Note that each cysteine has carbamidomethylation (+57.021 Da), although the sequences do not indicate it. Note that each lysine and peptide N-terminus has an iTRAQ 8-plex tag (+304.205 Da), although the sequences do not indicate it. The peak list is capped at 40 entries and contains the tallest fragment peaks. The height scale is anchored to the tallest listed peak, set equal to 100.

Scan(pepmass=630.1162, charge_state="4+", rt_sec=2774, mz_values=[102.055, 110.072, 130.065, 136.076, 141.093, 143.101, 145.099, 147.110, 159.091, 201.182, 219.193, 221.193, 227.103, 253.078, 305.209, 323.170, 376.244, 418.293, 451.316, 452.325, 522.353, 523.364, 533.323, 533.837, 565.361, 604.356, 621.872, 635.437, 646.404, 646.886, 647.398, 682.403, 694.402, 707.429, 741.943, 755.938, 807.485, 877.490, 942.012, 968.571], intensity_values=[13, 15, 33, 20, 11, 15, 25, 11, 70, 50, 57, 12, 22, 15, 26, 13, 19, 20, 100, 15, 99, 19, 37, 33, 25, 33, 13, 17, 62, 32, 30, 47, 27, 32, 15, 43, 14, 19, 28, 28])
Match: SIKEPEAFWGEIAK (high, 99%)
Modifications: only the fixed ones; Chemical formula: C96[13C]21H185N26[15N]3O31; Theoretical neutral mass: 2516.4407 Da; Mass error: -2.0 ppm; Matched intensity: 45%; Bond coverage: 8 of 13; Protein match: acetate--CoA ligase (C7M84_009646, A0A423T6G3); Species: Penaeus vannamei; Observed mass: 2516.436 Da; Residues whose order the peaks leave open: S1-E4, P5-E6, W9-G10
Fragment annotation: 102.06 (imm E), 159.09 (imm W), 227.10 (int EP), 305.21 (tag ion), 451.32 (y1), 522.35 (y2), 533.84 (b4(2+)), 635.44 (y3), 646.89 (b6(2+)), 682.40 (b7(2+)), 755.94 (b8(2+)), 877.49 (b10(2+)), 942.01 (b11(2+))

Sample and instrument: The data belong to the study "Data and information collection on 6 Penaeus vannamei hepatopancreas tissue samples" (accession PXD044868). Material from Penaeus vannamei was analysed. The proteins had been digested by trypsin. Measured on Q Exactive HF.